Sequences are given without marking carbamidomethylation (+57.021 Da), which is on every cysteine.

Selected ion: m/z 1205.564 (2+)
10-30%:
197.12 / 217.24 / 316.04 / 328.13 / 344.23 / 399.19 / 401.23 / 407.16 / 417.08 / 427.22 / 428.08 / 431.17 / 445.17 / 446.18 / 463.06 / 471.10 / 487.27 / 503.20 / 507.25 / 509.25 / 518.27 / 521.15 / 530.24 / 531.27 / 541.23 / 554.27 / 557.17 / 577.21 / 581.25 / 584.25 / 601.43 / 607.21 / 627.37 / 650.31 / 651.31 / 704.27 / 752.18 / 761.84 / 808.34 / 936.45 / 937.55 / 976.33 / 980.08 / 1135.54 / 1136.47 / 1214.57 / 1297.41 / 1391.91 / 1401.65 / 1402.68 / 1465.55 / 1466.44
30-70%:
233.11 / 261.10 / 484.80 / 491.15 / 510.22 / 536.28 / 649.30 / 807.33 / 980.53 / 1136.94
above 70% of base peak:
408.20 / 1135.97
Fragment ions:
407.16 → y(3) +FIK
536.28 → y(4) +E
649.30 → y(5) +L
807.33 → y(7) +SA
936.45 → y(8) +E
1465.55 → y(13)
261.10 → b(2) +M(+15.99)L
408.20 → b(3) +F
509.25 → b(4) +T
518.27 → y(4)-H2O
491.15 → b(4)-H2O
233.11 → a(2)
650.31 → y(5) isotope
1466.44 → y(13) isotope
Top candidate: M(+15.99)LFTYGDTPEGM(+15.99)VESALEFIK - fairly high, 90%
Formula: C108H164N22O36S2
Theoretical neutral mass: 2409.1120 Da
Bond coverage: 9 of 20
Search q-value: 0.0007
Observed mass: 2409.113 Da
Residues whose order the peaks leave open: M1-L2, Y5-T8, P9-V13, S15-A16, F19-K21

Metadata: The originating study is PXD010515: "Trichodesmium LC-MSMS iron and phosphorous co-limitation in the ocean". organism=Trichodesmium erythraeum IMS101. The sample: strain: IMS101. Protease used: trypsin. The spectra were recorded on Orbitrap Fusion. Fragment masses are of low resolution, good to about 0.5 m/z.